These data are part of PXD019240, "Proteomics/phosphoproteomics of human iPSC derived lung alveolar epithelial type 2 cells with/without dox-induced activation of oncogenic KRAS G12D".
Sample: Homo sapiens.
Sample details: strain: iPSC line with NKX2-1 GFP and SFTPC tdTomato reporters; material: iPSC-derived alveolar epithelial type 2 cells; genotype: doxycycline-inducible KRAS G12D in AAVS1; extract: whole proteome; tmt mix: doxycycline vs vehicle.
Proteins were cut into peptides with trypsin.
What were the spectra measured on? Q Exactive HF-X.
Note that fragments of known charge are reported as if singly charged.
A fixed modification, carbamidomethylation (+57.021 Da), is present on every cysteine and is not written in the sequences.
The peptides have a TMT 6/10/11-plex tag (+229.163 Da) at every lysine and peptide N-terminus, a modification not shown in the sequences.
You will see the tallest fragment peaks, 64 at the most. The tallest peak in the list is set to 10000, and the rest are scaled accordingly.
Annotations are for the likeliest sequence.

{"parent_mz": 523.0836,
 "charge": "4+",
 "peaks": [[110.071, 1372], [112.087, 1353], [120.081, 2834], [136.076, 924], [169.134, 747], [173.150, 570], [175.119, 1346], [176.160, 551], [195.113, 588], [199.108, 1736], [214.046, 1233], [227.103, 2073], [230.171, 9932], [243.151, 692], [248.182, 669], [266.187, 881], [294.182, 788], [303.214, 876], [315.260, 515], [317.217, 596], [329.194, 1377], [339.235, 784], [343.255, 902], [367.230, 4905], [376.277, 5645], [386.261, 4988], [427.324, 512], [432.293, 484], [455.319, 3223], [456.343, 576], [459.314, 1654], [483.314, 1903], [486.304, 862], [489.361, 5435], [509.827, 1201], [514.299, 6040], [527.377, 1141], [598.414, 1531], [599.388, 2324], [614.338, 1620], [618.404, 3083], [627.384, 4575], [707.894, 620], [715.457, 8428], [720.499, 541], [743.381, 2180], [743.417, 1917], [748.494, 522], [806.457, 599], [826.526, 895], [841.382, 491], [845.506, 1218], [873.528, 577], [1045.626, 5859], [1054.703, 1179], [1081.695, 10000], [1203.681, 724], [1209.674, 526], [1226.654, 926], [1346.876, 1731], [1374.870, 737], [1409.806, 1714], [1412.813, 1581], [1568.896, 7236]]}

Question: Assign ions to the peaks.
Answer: y(1) at 376.277 | y(2) at 489.361 | y(3) at 618.404 | y(4) at 715.457 | b(1) at 367.230 | b(2) at 514.299 | b(3) at 627.384 | b(5) at 1081.695 | b(8) at 1374.870 | a(1) at 339.235 | a(2) at 486.304 | a(3) at 599.388 | a(8) at 1346.876 | PP internal at 195.113 | PE-CO internal at 199.108 | PE internal at 227.103 | PPV internal at 294.182 | PK-CO internal at 427.324 | PK internal at 455.319 | PKPPV internal at 748.494 | Imm-H at 110.071 | Imm-F at 120.081 | cleaved tag at 230.171

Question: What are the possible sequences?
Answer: HFIPKPPVPEIK (confident, 99%)

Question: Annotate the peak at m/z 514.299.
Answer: What appears at m/z 514.299 is b(2), namely the first 2 residues (HF), charge 1+.

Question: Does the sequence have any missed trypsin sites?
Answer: No missed cleavages.

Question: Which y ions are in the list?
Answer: y1, y2, y3 and y4.